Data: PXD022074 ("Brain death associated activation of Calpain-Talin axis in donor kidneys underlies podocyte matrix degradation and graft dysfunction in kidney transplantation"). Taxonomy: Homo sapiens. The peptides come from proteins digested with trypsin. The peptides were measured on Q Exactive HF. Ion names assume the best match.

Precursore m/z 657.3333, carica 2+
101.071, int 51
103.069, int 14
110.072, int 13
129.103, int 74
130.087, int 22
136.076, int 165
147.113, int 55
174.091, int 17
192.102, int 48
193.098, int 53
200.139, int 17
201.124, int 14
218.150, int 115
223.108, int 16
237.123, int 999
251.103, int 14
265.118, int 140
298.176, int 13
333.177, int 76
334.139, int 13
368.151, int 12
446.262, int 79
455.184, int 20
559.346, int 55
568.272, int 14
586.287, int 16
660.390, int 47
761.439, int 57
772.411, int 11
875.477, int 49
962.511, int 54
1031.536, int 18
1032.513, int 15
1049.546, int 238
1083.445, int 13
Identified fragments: y1 = 147.113; y2 = 218.150; y3 = 333.177; y4 = 446.262; y5 = 559.346; y6 = 660.390; y7 = 761.439; y8 = 875.477; y9 = 962.511; y10 = 1049.546; b2 = 265.118; y1-H2O = 129.103; y1-NH3 = 130.087; y2-H2O = 200.139; y2-NH3 = 201.124; y10-H2O = 1031.536; y10-NH3 = 1032.513; b3-H2O = 334.139; a2 = 237.123; int(YS-CO) = 223.108; int(YS) = 251.103; imm Y = 136.076
Peptide candidates: {"TYSSNTTLLDAK": "99%"}
Modified residues: none; Theoretical neutral mass: 1312.6511 Da; Error: +0.8 ppm; Explained intensity: 89%; Cleavages seen: 10 of 11; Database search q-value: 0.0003; Protein match: UNC5C-like protein (UNC5CL, Q8IV45); Residues the ladder does not order: T1-Y2